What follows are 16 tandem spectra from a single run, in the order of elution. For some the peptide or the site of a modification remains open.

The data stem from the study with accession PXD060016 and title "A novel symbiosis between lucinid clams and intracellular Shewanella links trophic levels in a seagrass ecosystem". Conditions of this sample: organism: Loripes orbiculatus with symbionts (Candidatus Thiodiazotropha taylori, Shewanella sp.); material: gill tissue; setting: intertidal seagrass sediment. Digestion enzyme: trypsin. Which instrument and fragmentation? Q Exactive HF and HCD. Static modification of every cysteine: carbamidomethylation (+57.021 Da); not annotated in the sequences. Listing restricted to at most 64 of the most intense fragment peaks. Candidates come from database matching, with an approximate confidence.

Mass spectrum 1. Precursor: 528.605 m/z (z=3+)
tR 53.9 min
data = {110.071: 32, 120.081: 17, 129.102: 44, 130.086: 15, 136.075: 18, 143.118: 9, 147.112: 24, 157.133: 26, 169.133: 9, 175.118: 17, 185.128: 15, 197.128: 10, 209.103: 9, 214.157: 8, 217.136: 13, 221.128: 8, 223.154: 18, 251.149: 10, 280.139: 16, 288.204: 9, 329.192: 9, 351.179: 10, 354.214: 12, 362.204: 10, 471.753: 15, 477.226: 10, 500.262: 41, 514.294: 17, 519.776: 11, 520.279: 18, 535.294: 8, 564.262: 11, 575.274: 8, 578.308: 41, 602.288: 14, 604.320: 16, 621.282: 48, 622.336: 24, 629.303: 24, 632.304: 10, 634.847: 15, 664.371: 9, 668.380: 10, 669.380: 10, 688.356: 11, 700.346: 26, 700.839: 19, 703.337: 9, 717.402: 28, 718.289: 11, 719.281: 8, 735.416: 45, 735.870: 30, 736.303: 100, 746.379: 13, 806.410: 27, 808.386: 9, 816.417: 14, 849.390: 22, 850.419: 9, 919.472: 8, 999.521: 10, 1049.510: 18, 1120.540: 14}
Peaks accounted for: {"y1": 147.11, "y3": 362.20, "y4": 477.23, "y5": 564.26, "y6": 621.28, "y7": 736.30, "y8": 849.39, "y10": 1049.51, "y11": 1120.54, "y12++": 629.30, "y14++": 700.35, "y15++": 735.87, "b2": 185.13, "b6": 535.29, "b7": 622.34, "b8": 735.42, "y1-H2O": 129.10, "y1-NH3": 130.09, "y7-H2O": 718.29, "y7-NH3": 719.28, "b7-H2O": 604.32, "b8-H2O": 717.40, "a2": 157.13, "internal-AH": 209.10, "internal-AAH": 280.14, "internal-AAAH": 351.18, "H immonium": 110.07}
Matches:
  LAAAHASLLN(+0.98)GSDNTK, high
Calculated mass: 1582.7951 Da | Explained intensity: 56%

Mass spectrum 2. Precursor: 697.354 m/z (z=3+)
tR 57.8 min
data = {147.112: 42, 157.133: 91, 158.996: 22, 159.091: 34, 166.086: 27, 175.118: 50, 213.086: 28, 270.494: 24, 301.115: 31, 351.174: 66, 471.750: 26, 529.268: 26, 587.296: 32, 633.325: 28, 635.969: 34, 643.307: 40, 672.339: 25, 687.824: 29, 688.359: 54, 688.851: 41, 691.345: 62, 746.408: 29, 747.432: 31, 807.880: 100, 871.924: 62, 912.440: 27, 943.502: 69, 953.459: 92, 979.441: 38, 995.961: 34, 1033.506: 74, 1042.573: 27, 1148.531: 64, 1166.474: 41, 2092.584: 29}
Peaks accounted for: {"y1": 175.12, "y6": 746.41, "y9": 1033.51, "y10": 1148.53, "y11++": 643.31, "y14++": 807.88, "y15++": 871.92, "y16++": 953.46, "b8++": 471.75, "b9++": 529.27, "b6-H2O": 688.36, "a2": 157.13, "parent-H2O+++": 691.35}
Matches:
  AIYKTEVHN(+0.98)GTETEVLER, fairly high
Calculated mass: 2089.0328 Da | Explained intensity: 50%

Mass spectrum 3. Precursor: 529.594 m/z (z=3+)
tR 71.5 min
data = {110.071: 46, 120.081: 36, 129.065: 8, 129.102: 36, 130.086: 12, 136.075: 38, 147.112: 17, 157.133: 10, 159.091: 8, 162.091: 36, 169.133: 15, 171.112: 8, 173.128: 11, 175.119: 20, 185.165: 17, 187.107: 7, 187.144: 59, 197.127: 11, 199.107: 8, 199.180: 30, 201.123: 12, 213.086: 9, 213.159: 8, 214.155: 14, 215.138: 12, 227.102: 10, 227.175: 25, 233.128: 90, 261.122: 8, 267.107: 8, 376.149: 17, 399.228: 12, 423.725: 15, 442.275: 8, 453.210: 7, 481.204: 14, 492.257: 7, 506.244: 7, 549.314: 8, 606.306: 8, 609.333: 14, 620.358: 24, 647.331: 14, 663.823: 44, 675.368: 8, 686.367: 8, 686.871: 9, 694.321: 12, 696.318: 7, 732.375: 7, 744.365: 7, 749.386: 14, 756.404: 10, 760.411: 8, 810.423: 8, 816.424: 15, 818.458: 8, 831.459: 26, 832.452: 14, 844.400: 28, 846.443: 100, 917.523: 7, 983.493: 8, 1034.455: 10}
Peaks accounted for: {"y1": 175.12, "y5": 549.31, "y6": 620.36, "y7": 749.39, "y8": 846.44, "y8++": 423.73, "y9": 983.49, "y9++": 492.26, "y11++": 606.31, "y12++": 663.82, "b2": 261.12, "b3": 376.15, "y7-NH3": 732.38, "a2": 233.13, "internal-AG": 129.07, "internal-VA": 171.11, "internal-PE-CO": 199.11, "internal-PE": 227.10, "internal-EH": 267.11, "internal-DVEH": 481.20, "H immonium": 110.07, "F immonium": 120.08, "Y immonium": 136.08}
Matches:
  (+26.02)-AYDVEHPEAGVAFR, medium

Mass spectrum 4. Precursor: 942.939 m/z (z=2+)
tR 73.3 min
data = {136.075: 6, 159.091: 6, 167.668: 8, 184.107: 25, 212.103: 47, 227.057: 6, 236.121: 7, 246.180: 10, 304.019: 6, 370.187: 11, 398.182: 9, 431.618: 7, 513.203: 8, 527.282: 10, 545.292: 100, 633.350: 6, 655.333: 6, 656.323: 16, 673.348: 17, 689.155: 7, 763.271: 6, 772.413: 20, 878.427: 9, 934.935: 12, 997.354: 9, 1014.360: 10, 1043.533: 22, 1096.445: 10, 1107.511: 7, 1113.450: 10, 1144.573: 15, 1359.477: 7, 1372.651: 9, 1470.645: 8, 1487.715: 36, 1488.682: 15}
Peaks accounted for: {"y2": 246.18, "y5": 545.29, "y6": 673.35, "y7": 772.41, "y10": 1043.53, "y11": 1144.57, "y13": 1372.65, "y14": 1487.72, "b2": 212.10, "b3": 398.18, "b4": 513.20, "b10": 1113.45, "y5-H2O": 527.28, "y6-H2O": 655.33, "y6-NH3": 656.32, "y14-NH3": 1470.65, "b9-NH3": 997.35, "b10-NH3": 1096.45, "a2": 184.11, "a3": 370.19, "W immonium": 159.09}
Matches:
  (+26.02)-NAWDNNTGDVVQPSDVK, fairly high
Calculated mass: 1883.8650 Da | Explained intensity: 77%

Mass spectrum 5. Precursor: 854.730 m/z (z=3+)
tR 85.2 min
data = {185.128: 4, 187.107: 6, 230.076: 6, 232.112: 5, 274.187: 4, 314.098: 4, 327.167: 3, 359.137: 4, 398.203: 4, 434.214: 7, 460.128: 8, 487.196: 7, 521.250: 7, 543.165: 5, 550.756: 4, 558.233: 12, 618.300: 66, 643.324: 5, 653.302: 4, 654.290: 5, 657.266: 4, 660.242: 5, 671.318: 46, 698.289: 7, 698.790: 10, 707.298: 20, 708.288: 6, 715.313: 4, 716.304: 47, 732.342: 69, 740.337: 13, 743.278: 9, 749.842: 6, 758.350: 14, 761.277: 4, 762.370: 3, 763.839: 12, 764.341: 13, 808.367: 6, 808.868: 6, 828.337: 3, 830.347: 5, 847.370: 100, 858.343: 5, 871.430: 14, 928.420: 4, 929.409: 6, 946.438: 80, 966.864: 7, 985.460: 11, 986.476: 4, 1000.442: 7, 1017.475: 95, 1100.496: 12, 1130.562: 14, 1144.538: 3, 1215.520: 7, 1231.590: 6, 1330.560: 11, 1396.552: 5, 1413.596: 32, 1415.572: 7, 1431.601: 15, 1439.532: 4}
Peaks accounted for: {"y2": 274.19, "y3": 434.21, "y4": 521.25, "y5": 618.30, "y6": 732.34, "y7": 847.37, "y8": 946.44, "y9": 1017.48, "y10": 1130.56, "b3": 359.14, "b4": 487.20, "b5": 558.23, "b6": 671.32, "b7": 758.35, "b8": 871.43, "b10": 1100.50, "b11": 1215.52, "b12": 1330.56, "b13": 1431.60, "y6-NH3": 715.31, "y7-NH3": 830.35, "y8-H2O": 928.42, "y8-NH3": 929.41, "y9-NH3": 1000.44, "b6-H2O": 653.30, "b6-NH3": 654.29, "b7-H2O": 740.34, "b13-H2O": 1413.60, "a6": 643.32, "internal-AL": 185.13, "internal-ND": 230.08, "internal-PTQ": 327.17, "internal-PTQA": 398.20, "internal-NDDD": 460.13}
Matches:
  CPTQALSLNDDDTLAVDNPSCVR as its M+1 isotope, fairly high
  PCTQALSLNDDDTLAVDNPSCVR as its M+1 isotope, very low
Calculated mass: 2560.1534 Da | Explained intensity: 75%

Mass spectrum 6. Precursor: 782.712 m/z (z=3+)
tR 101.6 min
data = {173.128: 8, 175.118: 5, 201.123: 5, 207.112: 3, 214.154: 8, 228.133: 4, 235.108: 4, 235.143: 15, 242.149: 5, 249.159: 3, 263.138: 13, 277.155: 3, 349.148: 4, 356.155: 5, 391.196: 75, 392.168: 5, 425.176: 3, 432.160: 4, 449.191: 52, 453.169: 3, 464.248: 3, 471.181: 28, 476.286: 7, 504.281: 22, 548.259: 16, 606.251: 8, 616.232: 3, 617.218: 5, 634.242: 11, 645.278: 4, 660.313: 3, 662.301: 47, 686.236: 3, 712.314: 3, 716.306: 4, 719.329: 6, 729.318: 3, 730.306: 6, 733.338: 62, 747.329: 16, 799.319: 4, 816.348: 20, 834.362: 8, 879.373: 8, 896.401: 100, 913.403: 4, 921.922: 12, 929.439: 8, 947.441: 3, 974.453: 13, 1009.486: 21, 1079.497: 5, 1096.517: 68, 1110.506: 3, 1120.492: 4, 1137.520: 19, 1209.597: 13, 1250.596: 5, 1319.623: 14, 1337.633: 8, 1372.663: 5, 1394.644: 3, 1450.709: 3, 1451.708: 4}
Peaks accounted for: no ion series assigned
Matches: no confident match

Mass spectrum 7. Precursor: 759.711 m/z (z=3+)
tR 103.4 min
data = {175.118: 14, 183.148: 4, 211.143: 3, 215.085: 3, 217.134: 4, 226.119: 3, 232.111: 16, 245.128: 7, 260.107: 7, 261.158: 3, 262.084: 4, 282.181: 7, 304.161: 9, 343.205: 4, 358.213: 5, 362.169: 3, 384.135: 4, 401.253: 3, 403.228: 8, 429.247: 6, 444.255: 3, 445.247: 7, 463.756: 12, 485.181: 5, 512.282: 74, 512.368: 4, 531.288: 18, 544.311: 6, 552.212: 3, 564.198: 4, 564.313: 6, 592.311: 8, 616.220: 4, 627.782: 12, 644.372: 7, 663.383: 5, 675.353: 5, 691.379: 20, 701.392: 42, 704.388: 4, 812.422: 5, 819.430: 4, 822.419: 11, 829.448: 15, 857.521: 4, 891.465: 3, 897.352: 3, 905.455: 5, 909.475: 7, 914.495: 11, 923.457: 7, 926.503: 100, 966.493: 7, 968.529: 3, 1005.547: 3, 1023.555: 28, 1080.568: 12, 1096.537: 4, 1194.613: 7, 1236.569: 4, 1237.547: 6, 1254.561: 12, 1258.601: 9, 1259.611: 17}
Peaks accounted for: {"y1": 175.12, "y2": 304.16, "b2": 245.13, "b3": 358.21, "b4": 429.25, "b5": 592.31, "b6": 691.38, "b7": 822.42, "b11": 1254.56, "b8-H2O": 905.46, "a2": 217.13, "a4": 401.25, "a5": 564.31, "a6": 663.38}
Matches:
  FPLAYVMTCNGPPHGIQSER as its M+3 isotope, fairly high
Calculated mass: 2273.0721 Da | Explained intensity: 18%

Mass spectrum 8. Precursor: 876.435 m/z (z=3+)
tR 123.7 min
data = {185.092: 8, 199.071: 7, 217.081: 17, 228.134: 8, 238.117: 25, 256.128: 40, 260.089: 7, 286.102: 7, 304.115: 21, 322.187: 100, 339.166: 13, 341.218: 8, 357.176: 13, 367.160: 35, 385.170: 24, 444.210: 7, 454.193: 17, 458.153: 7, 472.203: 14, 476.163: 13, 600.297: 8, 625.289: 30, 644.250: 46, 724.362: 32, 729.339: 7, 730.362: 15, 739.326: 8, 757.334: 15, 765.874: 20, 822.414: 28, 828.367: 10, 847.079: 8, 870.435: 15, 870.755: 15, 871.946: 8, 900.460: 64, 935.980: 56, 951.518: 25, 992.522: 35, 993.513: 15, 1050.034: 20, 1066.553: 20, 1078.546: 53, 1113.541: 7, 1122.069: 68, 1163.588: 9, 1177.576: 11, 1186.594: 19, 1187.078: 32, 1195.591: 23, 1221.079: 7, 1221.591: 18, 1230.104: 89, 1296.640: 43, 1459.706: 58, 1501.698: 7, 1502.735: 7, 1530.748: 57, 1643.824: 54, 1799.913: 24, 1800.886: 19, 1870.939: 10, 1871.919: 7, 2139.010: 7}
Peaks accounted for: {"y2": 322.19, "y5": 625.29, "y6": 724.36, "y8": 951.52, "y9": 1066.55, "y10": 1195.59, "y11": 1296.64, "y12": 1459.71, "y12++": 730.36, "y13": 1530.75, "y13++": 765.87, "y14": 1643.82, "y14++": 822.41, "y15++": 871.95, "y16": 1799.91, "y16++": 900.46, "y17": 1870.94, "y17++": 935.98, "y18++": 992.52, "y19++": 1050.03, "y20++": 1078.55, "y21++": 1122.07, "y22++": 1186.59, "y23++": 1230.10, "b3": 256.13, "b4": 385.17, "b5": 472.20, "b7": 644.25, "b8": 757.33, "b9": 828.37, "y10-H2O": 1177.58, "y21-NH3++": 1113.54, "y23-NH3++": 1221.59, "b3-H2O": 238.12, "b4-H2O": 367.16, "b5-H2O": 454.19, "b8-H2O": 739.33, "a3": 228.13, "a4": 357.18, "a5": 444.21, "a8": 729.34, "parent-H2O+++": 870.44, "parent-NH3+++": 870.76, "internal-SE-H2O": 199.07, "internal-SE": 217.08, "internal-SGD": 260.09, "internal-SES-H2O": 286.10, "internal-SES": 304.12, "internal-LAGV": 341.22}
Matches:
  (+26.02)-AASESGDLAGVLAYTEDKVVSTDFR, fairly high
Calculated mass: 2626.2762 Da | Explained intensity: 89%

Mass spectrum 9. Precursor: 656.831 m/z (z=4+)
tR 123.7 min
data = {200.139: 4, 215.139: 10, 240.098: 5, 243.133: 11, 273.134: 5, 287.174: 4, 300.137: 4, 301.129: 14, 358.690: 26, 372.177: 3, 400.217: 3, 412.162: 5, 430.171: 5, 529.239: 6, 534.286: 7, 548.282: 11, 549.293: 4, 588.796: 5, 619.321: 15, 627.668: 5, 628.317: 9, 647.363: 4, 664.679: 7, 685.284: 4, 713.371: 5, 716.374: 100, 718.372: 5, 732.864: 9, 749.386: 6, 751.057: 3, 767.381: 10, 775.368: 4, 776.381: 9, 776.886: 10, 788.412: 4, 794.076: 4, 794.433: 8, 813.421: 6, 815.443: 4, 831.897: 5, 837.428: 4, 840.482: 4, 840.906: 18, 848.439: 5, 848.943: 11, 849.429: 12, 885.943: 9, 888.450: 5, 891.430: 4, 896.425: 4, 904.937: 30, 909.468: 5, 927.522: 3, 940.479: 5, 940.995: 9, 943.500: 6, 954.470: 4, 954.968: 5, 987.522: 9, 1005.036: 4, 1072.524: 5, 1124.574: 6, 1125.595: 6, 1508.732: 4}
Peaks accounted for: {"y4": 548.28, "y5": 619.32, "y6": 716.37, "y6++": 358.69, "y7": 815.44, "y8": 943.50, "b2": 301.13, "b3": 430.17, "b4": 529.24, "b5": 628.32, "b6": 775.37, "b7": 888.45, "b8": 987.52, "b9": 1124.57, "b12++": 732.86, "b13++": 776.38, "b14++": 840.91, "b15++": 904.94, "b16++": 954.47, "y3-NH3": 400.22, "b3-H2O": 412.16, "b13-H2O++": 767.38, "b14-H2O++": 831.90, "b15-NH3++": 896.43, "a2": 273.13, "internal-IE-CO": 215.14, "internal-IE": 243.13, "internal-PAM": 300.14, "b13++ 13C": 776.89, "b16++ 13C": 954.97}
Matches:
  HYEVVFLVHPDQSEQVPAMIER as its M+1 isotope, high
Calculated mass: 2622.2901 Da | Explained intensity: 67%

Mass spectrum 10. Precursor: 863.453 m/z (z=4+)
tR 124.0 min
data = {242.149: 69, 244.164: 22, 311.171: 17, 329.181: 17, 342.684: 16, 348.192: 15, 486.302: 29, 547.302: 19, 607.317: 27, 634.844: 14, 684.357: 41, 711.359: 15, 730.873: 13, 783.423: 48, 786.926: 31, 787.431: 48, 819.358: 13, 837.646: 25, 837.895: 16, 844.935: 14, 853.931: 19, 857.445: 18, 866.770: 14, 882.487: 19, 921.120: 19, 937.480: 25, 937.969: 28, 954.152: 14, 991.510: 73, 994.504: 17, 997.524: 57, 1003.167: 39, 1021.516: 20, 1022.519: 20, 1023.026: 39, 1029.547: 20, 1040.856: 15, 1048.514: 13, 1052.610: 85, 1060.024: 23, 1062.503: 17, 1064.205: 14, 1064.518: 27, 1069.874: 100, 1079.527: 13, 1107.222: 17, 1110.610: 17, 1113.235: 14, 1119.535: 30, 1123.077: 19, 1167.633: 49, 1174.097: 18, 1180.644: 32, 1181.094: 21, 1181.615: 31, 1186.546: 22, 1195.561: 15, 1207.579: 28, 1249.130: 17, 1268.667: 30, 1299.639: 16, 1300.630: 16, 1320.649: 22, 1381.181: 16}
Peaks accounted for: {"y4": 486.30, "y9": 1052.61, "y14++": 787.43, "y15++": 844.94, "y17++": 937.97, "y18++": 994.50, "y19++": 1023.03, "y21++": 1123.08, "y23++": 1249.13, "y24++": 1299.64, "y24+++": 866.77, "y25++": 1381.18, "y25+++": 921.12, "y26+++": 954.15, "y27+++": 1003.17, "y28+++": 1040.86, "y29+++": 1069.87, "b2": 242.15, "b3": 329.18, "b3-H2O": 311.17, "internal-SIF": 348.19}
Matches:
  IQSIFVYTHDSIGLGEDGPTHQ(+0.98)PVEQIPTLR as its M+2 isotope, medium
  IQSIFVYTHDSIGLGEDGPTHQPVEQIPTLR as its M+3 isotope, very low

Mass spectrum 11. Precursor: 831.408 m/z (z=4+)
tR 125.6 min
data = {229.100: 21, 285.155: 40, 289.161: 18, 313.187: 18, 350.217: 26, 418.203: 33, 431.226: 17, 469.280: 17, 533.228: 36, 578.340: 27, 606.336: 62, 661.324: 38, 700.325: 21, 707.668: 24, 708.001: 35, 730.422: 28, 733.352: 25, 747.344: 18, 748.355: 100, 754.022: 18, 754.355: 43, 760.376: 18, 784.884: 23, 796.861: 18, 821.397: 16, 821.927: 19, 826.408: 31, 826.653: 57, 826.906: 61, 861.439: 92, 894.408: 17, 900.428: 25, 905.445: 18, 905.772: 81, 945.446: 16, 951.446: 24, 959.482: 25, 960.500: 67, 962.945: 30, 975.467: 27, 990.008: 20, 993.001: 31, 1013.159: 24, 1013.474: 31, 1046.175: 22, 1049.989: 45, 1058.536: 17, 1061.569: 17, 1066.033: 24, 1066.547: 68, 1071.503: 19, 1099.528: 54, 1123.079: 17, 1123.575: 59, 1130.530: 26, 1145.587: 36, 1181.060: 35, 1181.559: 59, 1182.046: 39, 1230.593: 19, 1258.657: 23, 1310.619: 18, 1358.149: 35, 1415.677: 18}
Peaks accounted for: {"y3": 289.16, "y4": 418.20, "y5": 533.23, "y6": 661.32, "y7": 748.36, "y8": 861.44, "y8++": 431.23, "y9": 960.50, "y10": 1123.58, "y15++": 894.41, "y16++": 962.95, "y17++": 1013.47, "y19++": 1130.53, "y19+++": 754.02, "y24++": 1358.15, "y24+++": 905.77, "y25+++": 951.45, "b3": 285.16, "b5": 469.28, "b6": 606.34, "b11": 1061.57, "b17++": 905.45, "b19++": 1049.99, "b19+++": 700.33, "b20++": 1099.53, "b20+++": 733.35, "b21++": 1181.06, "b22++": 1230.59, "y13-H2O++": 747.34, "a6": 578.34, "parent-H2O++++": 826.41, "parent-NH3++++": 826.65, "y19+++ 13C": 754.36, "parent-NH3++++ 13C": 826.91, "b21++ 13C": 1181.56}
Matches:
  GQVLAHPGSITPHTHFECEVYVLSKDEGGR as its M+2 isotope, high
Calculated mass: 3319.6044 Da | Explained intensity: 66%

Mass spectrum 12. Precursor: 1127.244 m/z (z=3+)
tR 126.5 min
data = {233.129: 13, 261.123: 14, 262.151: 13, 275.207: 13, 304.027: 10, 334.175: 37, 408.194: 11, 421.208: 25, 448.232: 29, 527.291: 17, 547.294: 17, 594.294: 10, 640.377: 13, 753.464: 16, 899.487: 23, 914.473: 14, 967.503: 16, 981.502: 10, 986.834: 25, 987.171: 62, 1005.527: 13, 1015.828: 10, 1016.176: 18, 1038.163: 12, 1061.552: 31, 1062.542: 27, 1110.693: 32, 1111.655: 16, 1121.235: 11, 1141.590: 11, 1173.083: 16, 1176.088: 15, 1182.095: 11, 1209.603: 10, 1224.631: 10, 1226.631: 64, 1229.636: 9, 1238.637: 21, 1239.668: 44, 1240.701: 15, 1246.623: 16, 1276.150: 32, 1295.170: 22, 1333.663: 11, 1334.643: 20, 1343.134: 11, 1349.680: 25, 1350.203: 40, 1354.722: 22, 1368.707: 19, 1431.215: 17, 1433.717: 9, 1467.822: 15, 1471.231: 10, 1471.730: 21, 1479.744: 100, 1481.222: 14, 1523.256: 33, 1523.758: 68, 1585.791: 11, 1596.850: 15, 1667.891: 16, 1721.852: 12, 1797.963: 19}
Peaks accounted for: {"y2": 275.21, "y4": 527.29, "y5": 640.38, "y6": 753.46, "y11": 1354.72, "y12": 1467.82, "y13": 1596.85, "y14": 1667.89, "y20++": 1176.09, "y21++": 1226.63, "y22++": 1276.15, "y23++": 1349.68, "y24++": 1431.22, "y25++": 1479.74, "y26++": 1523.26, "b3": 334.18, "b4": 421.21, "y25-NH3++": 1471.23, "parent-NH3+++": 1121.24, "y25-NH3++ 13C": 1471.73, "y26++ 13C": 1523.76}
Matches:
  GYLSPYFVTNQQNQAAELDEPFILLHDKK as its M+1 isotope, high
Calculated mass: 3377.6932 Da | Explained intensity: 43%

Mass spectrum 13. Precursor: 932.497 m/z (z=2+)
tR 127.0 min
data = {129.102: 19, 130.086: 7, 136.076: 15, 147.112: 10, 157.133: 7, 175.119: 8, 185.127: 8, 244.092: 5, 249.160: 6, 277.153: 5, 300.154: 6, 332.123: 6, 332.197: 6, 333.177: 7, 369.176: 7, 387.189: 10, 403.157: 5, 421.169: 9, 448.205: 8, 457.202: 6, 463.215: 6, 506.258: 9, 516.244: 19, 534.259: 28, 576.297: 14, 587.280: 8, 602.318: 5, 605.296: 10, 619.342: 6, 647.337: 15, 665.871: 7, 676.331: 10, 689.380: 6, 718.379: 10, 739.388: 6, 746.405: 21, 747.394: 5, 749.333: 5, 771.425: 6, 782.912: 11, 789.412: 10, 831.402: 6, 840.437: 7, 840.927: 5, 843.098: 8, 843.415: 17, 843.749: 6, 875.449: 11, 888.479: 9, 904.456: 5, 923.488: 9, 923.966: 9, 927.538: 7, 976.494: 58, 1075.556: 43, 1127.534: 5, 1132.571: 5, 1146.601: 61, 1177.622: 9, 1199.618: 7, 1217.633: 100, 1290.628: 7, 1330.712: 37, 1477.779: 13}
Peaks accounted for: no ion series assigned
Matches: unassigned

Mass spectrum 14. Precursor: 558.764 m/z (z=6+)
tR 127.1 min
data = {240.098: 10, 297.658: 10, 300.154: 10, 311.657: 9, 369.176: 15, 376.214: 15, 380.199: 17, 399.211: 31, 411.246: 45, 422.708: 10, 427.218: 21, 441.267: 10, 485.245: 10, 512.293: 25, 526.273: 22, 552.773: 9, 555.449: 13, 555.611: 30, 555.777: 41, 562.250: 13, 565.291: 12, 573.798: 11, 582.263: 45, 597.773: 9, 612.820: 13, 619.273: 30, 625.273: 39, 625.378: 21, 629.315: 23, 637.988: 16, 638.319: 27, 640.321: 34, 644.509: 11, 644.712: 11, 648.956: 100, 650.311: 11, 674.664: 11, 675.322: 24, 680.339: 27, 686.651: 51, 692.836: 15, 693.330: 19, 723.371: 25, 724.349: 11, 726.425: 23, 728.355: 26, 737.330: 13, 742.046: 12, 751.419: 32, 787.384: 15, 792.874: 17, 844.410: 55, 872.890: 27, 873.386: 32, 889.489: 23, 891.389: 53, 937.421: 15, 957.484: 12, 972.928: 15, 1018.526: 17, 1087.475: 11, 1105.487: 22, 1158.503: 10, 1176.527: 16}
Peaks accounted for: {"y3": 411.25, "y4": 526.27, "y6": 751.42, "y6++": 376.21, "y10++": 612.82, "y11++": 692.84, "y12++": 728.36, "y13++": 792.87, "y14++": 872.89, "y14+++": 582.26, "y15+++": 625.27, "y16++": 972.93, "y16+++": 648.96, "y17+++": 686.65, "y18+++": 724.35, "b6": 675.32, "b8": 891.39, "b10": 1105.49, "b11": 1176.53, "b8-H2O": 873.39, "b10-H2O": 1087.48, "b11-H2O": 1158.50, "internal-DAI": 300.15}
Matches:
  LPMFGETDVDAILAECEACHQAHPKN(+0.98)HVR as its M+1 isotope, low

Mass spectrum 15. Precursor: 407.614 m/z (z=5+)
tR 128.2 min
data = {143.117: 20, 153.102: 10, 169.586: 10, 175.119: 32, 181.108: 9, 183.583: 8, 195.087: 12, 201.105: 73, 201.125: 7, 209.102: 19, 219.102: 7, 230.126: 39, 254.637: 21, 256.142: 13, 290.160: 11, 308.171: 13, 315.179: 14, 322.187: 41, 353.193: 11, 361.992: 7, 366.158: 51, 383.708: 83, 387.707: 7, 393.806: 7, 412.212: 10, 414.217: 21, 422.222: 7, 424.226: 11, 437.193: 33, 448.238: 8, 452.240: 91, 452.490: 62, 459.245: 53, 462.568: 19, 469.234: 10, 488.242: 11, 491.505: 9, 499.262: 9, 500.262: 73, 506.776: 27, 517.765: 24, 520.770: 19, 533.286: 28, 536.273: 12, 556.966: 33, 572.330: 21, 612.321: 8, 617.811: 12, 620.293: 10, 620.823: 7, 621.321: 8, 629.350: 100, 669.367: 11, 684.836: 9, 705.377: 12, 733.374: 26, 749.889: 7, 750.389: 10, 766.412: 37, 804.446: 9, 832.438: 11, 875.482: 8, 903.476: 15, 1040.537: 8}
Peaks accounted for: {"y1": 175.12, "y2": 322.19, "y3": 459.25, "y3++": 230.13, "y4": 572.33, "y5": 629.35, "y5++": 315.18, "y6": 766.41, "y6++": 383.71, "y6+++": 256.14, "y7": 903.48, "y7++": 452.24, "y10+++": 424.23, "y11+++": 462.57, "y12++": 749.89, "y12+++": 500.26, "y13+++": 533.29, "y14+++": 556.97, "y15^5": 361.99, "b3": 366.16, "b3++": 183.58, "b4": 437.19, "b4++": 219.10, "b9++": 517.77, "b12+++": 469.23, "b13+++": 488.24, "y5-NH3": 612.32, "y11-NH3++": 684.84, "a2": 201.11, "internal-HA-CO": 181.11, "internal-HG": 195.09, "internal-HA": 209.10, "internal-HAV": 308.17, "internal-LDRN": 499.26, "y12++ 13C": 750.39}
Matches:
  (+26.02)-AMHAVLDRNPHHGIHFR, fairly high
Calculated mass: 2033.0279 Da | Explained intensity: 72%

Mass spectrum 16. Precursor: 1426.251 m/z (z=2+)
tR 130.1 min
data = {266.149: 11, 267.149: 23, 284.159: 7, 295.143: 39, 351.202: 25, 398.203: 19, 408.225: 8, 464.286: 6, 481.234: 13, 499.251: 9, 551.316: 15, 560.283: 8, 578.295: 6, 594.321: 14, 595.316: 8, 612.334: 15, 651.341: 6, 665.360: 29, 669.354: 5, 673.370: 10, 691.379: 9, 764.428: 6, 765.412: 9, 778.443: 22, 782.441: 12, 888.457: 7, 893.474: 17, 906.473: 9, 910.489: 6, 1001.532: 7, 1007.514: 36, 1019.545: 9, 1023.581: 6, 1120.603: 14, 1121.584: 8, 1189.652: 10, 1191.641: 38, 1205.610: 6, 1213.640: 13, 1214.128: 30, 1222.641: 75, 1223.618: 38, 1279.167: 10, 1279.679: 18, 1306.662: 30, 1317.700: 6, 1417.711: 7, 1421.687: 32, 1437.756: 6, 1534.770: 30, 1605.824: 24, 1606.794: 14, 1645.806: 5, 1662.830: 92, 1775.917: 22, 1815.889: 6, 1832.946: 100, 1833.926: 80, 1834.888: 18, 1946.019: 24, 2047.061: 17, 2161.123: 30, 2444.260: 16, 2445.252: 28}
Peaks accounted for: {"y3": 351.20, "y4": 464.29, "b2": 295.14, "b3": 408.23, "b6": 691.38, "b8": 906.47, "b9": 1019.55, "y22-NH3++": 1121.58, "b6-H2O": 673.37, "b8-H2O": 888.46, "b9-H2O": 1001.53, "a2": 267.15}
Matches:
  FFIPSVNTLGQGALDDAINDINALGFK as its M+1 isotope, medium
  FFIPSVNTLGQ(+0.98)GALDDAINDINALGFK, very low
  FFIPSVNTLGQGALDDAIN(+0.98)DINALGFK, very low
  FFIPSVNTLGQGALDDAINDIN(+0.98)ALGFK, very low